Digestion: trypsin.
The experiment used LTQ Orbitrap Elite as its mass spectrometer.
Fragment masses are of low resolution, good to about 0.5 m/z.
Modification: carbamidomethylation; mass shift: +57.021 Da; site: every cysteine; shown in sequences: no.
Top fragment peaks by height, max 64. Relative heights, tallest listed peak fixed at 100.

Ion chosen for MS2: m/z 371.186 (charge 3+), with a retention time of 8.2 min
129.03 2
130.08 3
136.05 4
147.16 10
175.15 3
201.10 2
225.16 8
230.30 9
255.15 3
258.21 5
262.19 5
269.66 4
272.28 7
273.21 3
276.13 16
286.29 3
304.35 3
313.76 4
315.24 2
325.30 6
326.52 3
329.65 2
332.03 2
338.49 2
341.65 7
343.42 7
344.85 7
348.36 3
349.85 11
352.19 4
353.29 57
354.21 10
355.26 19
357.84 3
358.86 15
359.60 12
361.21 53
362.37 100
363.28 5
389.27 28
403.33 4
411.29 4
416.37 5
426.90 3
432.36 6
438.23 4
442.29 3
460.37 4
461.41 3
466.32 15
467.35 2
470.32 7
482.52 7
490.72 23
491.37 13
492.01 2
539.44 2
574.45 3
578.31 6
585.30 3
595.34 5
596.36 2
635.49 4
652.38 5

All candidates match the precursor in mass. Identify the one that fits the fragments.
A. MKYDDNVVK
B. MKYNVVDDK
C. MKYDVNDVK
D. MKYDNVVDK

Answer: D (MKYDNVVDK).

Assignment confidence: 99%
Peak identities: imm. Y = 136.05, y1+ = 147.16, y2+ = 262.19, y3+ = 361.21, y4+ = 460.37, y8++ = 490.72, y5+ = 574.45, b5+ = 652.38